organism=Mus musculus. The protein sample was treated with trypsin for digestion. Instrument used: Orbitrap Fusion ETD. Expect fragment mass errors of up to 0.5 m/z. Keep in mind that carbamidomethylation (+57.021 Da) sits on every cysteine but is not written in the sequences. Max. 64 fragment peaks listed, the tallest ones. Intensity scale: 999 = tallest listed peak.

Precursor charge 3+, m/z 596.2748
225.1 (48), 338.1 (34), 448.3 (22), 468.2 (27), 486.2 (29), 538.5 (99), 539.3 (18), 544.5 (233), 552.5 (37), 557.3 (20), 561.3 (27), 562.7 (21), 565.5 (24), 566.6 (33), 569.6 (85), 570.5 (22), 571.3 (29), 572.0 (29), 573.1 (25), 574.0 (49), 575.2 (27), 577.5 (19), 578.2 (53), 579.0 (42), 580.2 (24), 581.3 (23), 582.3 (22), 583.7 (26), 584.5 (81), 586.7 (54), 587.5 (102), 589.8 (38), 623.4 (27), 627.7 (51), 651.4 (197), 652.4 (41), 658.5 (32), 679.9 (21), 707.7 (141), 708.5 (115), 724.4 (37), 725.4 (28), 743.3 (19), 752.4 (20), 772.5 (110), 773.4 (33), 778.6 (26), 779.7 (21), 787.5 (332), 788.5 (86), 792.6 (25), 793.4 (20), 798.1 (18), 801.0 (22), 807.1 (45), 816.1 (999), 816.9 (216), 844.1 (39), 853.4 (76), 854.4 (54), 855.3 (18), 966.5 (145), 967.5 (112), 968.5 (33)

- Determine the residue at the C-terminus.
  Arginine (R).

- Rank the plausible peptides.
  {"GVSEICMEEEPTHLR": "99%"}

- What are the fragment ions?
  816.1 -> y13++ | 544.5 -> y13+++ | 651.4 -> y10++ | 707.7 -> y11++ | 772.5 -> y12++ | 486.2 -> b5 | 623.4 -> y5 | 468.2 -> b5-H2O | 752.4 -> y6